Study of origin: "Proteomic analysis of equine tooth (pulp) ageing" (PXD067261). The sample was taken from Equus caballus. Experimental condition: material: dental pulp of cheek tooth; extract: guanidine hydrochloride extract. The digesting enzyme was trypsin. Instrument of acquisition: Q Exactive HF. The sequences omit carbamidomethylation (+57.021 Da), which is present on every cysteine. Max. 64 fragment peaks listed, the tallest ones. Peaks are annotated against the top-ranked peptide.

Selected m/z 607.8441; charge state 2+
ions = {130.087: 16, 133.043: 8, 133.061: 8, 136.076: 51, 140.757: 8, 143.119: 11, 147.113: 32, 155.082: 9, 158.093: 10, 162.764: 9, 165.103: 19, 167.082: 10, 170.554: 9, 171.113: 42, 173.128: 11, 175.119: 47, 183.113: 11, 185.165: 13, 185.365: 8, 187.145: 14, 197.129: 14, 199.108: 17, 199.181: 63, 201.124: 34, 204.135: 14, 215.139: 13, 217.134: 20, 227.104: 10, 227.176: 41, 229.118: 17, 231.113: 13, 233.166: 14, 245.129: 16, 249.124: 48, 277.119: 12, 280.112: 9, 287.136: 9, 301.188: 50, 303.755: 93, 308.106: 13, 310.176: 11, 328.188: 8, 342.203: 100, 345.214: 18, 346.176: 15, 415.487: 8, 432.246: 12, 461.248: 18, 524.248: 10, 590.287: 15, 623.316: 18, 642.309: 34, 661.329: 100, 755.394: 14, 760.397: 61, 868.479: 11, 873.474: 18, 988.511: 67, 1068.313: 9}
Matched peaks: {"int VA-CO": 143.119, "y1-NH3": 158.093, "int VA": 171.113, "y1": 175.119, "a2": 199.181, "int LD-CO": 201.124, "b2": 227.176, "int LD": 229.118, "y5-NH3(2+)": 287.136, "int DLV": 328.188, "b3": 342.203, "y4": 461.248, "y5": 590.287, "y6": 661.329, "y7": 760.397, "y8": 873.474, "y9": 988.511}
Match: LLDLVAEAQSR
Estimated probability: 0.99
Modified residues: none
Molecular formula: C52H91N15O18
Calculated monoisotopic mass: 1213.6667 Da
Error: +5.8 ppm
Matched intensity: 47%
Bonds covered: 7 of 10
Observed mass: 1213.674 Da
Residues whose order the peaks leave open: A8-S10